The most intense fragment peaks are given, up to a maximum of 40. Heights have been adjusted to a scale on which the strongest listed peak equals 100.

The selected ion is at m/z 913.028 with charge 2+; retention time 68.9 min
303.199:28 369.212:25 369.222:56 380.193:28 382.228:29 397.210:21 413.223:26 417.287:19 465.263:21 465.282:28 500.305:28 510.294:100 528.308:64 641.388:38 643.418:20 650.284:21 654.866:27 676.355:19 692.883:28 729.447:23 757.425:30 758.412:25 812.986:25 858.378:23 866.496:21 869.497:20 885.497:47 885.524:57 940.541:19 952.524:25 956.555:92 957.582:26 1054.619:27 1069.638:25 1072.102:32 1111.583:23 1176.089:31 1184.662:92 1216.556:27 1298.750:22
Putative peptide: AELTLIDIAGNANLLVGK, 99%
PTMs: none
Molecular formula: C81H141N21O26
Monoisotopic mass: 1824.0357 Da
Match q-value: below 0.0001
Measured neutral mass: 1824.041 Da
Residues the ladder does not order: A1-E2, L3-L5, G10-N11, N13-L15, V16-K18
Labelled peaks:
510.294 → b5-H2O
956.555 → y10
1184.662 → y12
528.308 → b5
885.524 → y9
641.388 → b6
500.305 → a5
303.199 → y3
812.986 → y16^2+
1069.638 → y11
1111.583 → b11
397.210 → b4-H2O
643.418 → y6
869.497 → b8
940.541 → b9

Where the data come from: The sample analysed here came from Chryseobacterium nematophagum. Sample conditions: material: culture supernatant (secreted proteins); genotype: wild type; time: overnight culture; extract: TCA precipitation. Cleaved with trypsin. MS instrument: timsTOF HT.